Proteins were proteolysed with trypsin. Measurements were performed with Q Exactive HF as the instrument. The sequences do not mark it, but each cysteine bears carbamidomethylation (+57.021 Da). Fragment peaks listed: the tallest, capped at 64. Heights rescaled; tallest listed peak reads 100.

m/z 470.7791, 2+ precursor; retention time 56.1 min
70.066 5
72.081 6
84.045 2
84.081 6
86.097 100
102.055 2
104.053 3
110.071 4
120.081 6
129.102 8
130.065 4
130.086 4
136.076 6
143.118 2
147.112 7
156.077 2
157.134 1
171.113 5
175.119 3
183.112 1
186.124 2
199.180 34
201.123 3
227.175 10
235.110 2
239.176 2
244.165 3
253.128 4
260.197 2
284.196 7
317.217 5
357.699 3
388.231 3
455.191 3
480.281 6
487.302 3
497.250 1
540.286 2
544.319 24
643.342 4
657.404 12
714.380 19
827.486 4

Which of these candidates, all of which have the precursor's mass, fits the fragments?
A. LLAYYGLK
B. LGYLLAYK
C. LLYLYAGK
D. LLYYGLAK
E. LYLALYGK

Answer: A, LLAYYGLK. Matched b and y ions by option: 8 for A, 2 for B, 4 for C, 4 for D and 2 for E.

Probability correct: 99%
Annotated peaks: L/I immonium 86.097; a2 199.180; y6 714.380; b2 227.175; y1-H2O 129.102; y1 147.112; y4 480.281; Y immonium 136.076; K-NH3 immonium 84.081; y3 317.217; GL internal 171.113; y5 643.342; y1-NH3 130.086; AYYG internal 455.191; y6^2 357.699; GL-CO internal 143.118; y2 260.197